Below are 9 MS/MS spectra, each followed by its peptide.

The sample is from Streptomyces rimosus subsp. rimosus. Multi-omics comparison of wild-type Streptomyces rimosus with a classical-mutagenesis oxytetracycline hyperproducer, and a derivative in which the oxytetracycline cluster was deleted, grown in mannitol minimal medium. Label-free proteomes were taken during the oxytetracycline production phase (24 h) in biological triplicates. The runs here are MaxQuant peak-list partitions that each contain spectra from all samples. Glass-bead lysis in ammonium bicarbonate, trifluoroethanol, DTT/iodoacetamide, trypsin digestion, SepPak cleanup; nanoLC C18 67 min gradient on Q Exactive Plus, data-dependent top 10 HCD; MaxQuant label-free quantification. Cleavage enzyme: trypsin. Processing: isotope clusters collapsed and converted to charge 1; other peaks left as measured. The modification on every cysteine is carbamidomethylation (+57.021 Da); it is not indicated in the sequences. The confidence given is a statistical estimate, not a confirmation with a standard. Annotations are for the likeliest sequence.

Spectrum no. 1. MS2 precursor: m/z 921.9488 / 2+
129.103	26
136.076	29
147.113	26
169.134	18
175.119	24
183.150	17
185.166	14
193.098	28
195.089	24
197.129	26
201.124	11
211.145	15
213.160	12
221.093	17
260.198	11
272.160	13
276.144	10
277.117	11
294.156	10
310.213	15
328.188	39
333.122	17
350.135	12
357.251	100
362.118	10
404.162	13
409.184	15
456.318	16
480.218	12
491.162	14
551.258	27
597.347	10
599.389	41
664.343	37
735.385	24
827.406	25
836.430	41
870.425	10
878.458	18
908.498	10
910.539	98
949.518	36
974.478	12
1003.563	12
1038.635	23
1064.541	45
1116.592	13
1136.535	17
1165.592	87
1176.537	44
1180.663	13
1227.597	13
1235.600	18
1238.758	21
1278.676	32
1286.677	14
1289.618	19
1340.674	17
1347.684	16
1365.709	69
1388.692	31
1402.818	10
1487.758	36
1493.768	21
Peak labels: y1-H2O at 129.103, y1 at 147.113, b3 at 333.122, b4 at 404.162, y5 at 597.347, y8 at 870.425, y11 at 1227.597, y12 at 1340.674, y14-NH3 at 1493.768
First choice: M[Oxidation]GQAVLDELGTDGFFVK (strong)
Mods: oxidation on M1; From protein: Phosphoenolpyruvate carboxykinase [GTP] (pckG, A0ABY3YZD8)

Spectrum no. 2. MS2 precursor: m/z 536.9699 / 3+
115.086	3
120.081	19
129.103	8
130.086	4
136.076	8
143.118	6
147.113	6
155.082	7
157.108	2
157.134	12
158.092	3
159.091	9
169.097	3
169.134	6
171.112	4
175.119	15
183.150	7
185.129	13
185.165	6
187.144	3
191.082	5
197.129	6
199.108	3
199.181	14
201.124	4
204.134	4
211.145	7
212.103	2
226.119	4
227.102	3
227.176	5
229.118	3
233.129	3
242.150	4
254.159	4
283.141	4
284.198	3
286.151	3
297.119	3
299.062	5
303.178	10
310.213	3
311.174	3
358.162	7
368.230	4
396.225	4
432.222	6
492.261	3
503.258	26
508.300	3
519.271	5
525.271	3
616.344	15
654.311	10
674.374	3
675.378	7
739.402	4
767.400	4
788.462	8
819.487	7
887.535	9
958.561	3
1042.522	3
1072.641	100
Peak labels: y1-H2O at 157.108, y1-NH3 at 158.092, y1 at 175.119, a2 at 199.181, PGA internal at 226.119, b2 at 227.176, AGL internal at 242.150, PGAG internal at 283.141, y2-NH3 at 286.151, y2 at 303.178, PGAGL internal at 396.225, y3 at 432.222, y4 at 503.258, PGAGLE internal at 525.271, y5 at 616.344, y14-H2O^2 at 739.402
First choice: LLPGAGLEELLAEQR (strong)
Mods: none; From protein: Tyrocidine synthase 3 (tycC3, A0ABY3YY77)

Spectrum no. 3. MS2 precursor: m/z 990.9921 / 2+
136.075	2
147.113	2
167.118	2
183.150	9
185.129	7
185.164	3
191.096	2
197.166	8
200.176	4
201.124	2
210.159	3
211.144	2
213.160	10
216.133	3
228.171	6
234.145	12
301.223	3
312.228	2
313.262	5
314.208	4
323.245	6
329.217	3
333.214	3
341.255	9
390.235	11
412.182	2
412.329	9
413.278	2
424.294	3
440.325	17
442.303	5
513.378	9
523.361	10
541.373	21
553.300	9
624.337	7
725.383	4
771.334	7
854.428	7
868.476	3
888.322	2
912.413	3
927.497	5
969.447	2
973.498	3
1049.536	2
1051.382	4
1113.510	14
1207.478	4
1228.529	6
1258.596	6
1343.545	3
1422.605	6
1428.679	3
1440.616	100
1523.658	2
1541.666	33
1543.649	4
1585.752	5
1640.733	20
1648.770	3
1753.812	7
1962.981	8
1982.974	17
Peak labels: imm. Y at 136.075, y1 at 147.113, VI-CO internal at 185.164, a2 at 200.176, VT internal at 201.124, b2-H2O at 210.159, b2-NH3 at 211.144, VI internal at 213.160, y2-H2O at 216.133, b2 at 228.171, y2 at 234.145, VIV internal at 312.228, a3 at 313.262, IVT internal at 314.208, b3-H2O at 323.245, y3 at 333.214, b3 at 341.255, y4 at 390.235, a4 at 412.329, VIVT internal at 413.278, b4 at 440.325, a5 at 513.378, b5-H2O at 523.361, b5 at 541.373, y5 at 553.300, y6 at 624.337, y7 at 725.383, y15^2 at 771.334, y8 at 854.428, b8 at 868.476, y9 at 969.447, y11 at 1113.510, y12 at 1228.529, y14-H2O at 1422.605, b14 at 1428.679, y14 at 1440.616, y15-H2O at 1523.658, y15 at 1541.666, y16 at 1640.733, b16 at 1648.770, y17 at 1753.812
First choice: KVIVTPDDGSDETAYGVSK (very strong)
Mods: none; From protein: DNA-directed RNA polymerase subunit beta' (rpoC, A0ABY3Z3N9)

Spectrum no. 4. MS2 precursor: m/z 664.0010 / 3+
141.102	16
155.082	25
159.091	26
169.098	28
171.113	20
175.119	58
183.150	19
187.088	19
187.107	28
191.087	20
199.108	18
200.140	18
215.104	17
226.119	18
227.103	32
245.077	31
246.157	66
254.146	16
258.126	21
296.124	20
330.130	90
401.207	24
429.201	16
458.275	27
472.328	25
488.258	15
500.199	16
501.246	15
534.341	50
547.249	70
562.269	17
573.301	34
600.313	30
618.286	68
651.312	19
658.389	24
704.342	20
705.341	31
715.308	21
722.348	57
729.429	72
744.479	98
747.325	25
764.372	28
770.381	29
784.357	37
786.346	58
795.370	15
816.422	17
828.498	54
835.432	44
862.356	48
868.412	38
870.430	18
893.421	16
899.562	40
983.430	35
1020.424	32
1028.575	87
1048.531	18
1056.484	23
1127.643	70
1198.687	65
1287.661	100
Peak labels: y1 at 175.119, y2 at 246.157, PESAD internal at 500.199, b5 at 534.341, y5 at 547.249, y6 at 618.286, b7 at 744.479, y7 at 747.325, y8 at 862.356, y10 at 1020.424
First choice: VLLHAPLPESADEAGEDAR (very strong)
Mods: none; From protein: Hemolysin C (tlyC2, A0ABY3ZHB2)

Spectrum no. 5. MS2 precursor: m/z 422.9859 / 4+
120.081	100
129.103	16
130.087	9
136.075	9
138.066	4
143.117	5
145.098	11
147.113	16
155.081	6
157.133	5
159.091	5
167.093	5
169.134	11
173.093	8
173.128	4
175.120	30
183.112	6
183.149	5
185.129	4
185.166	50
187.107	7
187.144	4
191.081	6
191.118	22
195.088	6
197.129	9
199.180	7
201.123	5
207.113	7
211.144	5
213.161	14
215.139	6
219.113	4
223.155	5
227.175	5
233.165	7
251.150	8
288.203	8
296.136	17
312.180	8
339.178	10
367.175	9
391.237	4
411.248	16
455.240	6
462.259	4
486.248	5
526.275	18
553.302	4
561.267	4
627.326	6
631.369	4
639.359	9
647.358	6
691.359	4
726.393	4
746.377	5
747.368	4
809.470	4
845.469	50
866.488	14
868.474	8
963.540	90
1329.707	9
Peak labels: imm. F at 120.081, AT-CO internal at 145.098, PG internal at 155.081, GH-CO internal at 167.093, AT internal at 173.093, y1 at 175.120, a2 at 185.166, FA-CO internal at 191.118, GH internal at 195.088, LL-CO internal at 199.180, b2 at 213.161, FA internal at 219.113, LL internal at 227.175, TGH internal at 296.136, y2 at 312.180, ATGH internal at 367.175, y3 at 411.248, y4 at 526.275, PGGLLD internal at 553.302, y5 at 639.359, b7 at 726.393, y7 at 809.470, y8 at 866.488, y9 at 963.540, y13 at 1329.707
First choice: VLFATGHPGGLLDVHR (very strong)
Mods: none; From protein: Phosphatase (SRIMR7_26300, A0ABY3Z6C2)

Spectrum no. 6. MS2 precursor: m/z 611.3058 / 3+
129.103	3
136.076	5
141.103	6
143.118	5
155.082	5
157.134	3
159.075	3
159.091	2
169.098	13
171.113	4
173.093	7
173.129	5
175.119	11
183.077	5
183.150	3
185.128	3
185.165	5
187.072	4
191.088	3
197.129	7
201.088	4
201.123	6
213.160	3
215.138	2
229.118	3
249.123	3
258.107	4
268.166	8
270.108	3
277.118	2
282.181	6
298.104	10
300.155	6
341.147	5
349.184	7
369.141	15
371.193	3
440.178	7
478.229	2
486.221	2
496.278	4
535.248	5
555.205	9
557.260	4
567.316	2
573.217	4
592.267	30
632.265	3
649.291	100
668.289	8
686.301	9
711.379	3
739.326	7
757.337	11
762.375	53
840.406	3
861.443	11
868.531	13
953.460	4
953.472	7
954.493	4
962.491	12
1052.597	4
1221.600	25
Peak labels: LG-CO internal at 143.118, LA-CO internal at 157.134, AD-CO internal at 159.075, LG internal at 171.113, a2 at 173.093, TV-CO internal at 173.129, y1 at 175.119, b2-H2O at 183.077, LA internal at 185.128, VL-CO internal at 185.165, AD internal at 187.072, LT-H2O internal at 197.129, b2 at 201.088, TV internal at 201.123, VL internal at 213.160, LT internal at 215.138, DL internal at 229.118, ADA internal at 258.107, b3-H2O at 298.104, ADL internal at 300.155, y3 at 349.184, b4-H2O at 369.141, AADL internal at 371.193, b5-H2O at 440.178, y4 at 478.229, y5 at 535.248, b6-H2O at 555.205, b6 at 573.217, y6 at 592.267, y7-NH3 at 632.265, y7 at 649.291, b7-H2O at 668.289, b7 at 686.301, b8-H2O at 739.326, b8 at 757.337, y8 at 762.375, y9 at 861.443, b10-H2O at 953.460, y10 at 962.491
First choice: EADAADLALTVLGGGESSR (very strong)
Mods: none; From protein: Protease 3 (ptrA1, A0ABY3YYB7)

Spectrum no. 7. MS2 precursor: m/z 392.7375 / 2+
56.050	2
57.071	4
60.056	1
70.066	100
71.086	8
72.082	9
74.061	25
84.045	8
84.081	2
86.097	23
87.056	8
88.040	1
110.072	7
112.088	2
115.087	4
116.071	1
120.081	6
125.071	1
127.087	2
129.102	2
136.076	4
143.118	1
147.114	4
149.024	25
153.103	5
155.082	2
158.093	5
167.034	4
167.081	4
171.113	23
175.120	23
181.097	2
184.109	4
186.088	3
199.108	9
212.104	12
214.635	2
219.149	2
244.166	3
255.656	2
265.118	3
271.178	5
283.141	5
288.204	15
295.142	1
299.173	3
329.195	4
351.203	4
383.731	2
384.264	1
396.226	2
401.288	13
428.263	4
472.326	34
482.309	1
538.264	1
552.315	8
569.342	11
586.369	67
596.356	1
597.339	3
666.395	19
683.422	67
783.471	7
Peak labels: imm. P at 70.066, a1 at 74.061, imm. L/I at 86.097, imm. N at 87.056, imm. R-NH3 at 112.088, y1-NH3 at 158.093, a2 at 171.113, y1 at 175.120, b2-H2O at 181.097, PN-CO internal at 184.109, NA internal at 186.088, b2 at 199.108, PN internal at 212.104, y2-NH3 at 271.178, PNA internal at 283.141, y2 at 288.204, b3-H2O at 295.142, NAL internal at 299.173, precursor-H2O^2 at 383.731, y3-NH3 at 384.264, PNAL internal at 396.226, y3 at 401.288, y4 at 472.326, y5-NH3 at 569.342, y5 at 586.369, y6-NH3 at 666.395, y6 at 683.422
First choice: TPNALIR (very strong)
Mods: none; From protein: Large ribosomal subunit protein bL25 (rplY, A0ABY3Z4S0)

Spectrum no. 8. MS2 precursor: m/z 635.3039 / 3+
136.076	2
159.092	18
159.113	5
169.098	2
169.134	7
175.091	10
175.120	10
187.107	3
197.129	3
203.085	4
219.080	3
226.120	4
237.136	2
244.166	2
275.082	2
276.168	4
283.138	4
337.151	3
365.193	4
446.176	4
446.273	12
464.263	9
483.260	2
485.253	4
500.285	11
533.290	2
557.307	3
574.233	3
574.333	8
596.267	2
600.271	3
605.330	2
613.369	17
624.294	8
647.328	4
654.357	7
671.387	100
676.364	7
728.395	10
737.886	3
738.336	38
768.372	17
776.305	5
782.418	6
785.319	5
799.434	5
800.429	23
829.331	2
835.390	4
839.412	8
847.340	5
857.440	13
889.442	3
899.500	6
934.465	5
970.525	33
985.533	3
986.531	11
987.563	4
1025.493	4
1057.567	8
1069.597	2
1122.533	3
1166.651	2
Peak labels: imm. W at 159.092, SV-CO internal at 159.113, SV-H2O internal at 169.098, a2 at 175.091, y1 at 175.120, SV internal at 187.107, b2 at 203.085, PQ internal at 226.120, y2 at 276.168, y4 at 446.273, y9-NH3^2 at 485.253, y5-NH3 at 557.307, y5 at 574.333, y6-NH3 at 654.357, y6 at 671.387, b7 at 776.305, y7-H2O at 782.418, y7 at 800.429, b8-H2O at 829.331, b8 at 847.340, y8 at 899.500, y9 at 986.531, y10 at 1057.567
First choice: AMWGSDQAASVEPQGLTR (very strong)
Mods: none; From protein: N,N'-diacetyllegionaminic acid synthase (legI, A0ABY3Z0E1)

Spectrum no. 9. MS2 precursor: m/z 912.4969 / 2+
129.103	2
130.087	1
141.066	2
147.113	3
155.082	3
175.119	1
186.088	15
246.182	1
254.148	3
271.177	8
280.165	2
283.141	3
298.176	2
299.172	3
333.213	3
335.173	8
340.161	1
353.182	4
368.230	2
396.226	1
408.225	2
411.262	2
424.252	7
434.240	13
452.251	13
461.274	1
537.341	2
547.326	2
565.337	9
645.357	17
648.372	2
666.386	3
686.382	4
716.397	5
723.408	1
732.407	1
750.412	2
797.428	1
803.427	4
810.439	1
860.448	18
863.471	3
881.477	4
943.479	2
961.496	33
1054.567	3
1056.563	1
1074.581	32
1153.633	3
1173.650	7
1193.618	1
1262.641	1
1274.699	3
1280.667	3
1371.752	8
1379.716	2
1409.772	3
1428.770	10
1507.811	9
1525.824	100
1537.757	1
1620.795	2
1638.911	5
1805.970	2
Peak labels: y1-H2O at 129.103, y1-NH3 at 130.087, y1 at 147.113, PG internal at 155.082, b3 at 186.088, y2 at 246.182, a4 at 271.177, PTV-H2O internal at 280.165, PTV internal at 298.176, b4 at 299.172, y3 at 333.213, PGPT internal at 353.182, a5 at 368.230, b5 at 396.226, PTVI internal at 411.262, PGPTV internal at 452.251, y5 at 461.274, PGPTVI internal at 565.337, y7 at 645.357, y15^2 at 686.382, y8 at 716.397, b9-H2O at 732.407, b9 at 750.412, y9 at 803.427, y10 at 860.448, y11-H2O at 943.479, y11 at 961.496, y12-H2O at 1056.563, y12 at 1074.581, y13 at 1173.650, y14 at 1274.699, y15 at 1371.752, y16 at 1428.770, y17-H2O at 1507.811, y17 at 1525.824, y18 at 1638.911
First choice: GGALPGPTVITGSAPSGASVK (very strong)
Mods: none; From protein: CDP-glycerol:poly(Glycerophosphate) glycerophosphotransferase (tagF1, A0ABY3Z5T2)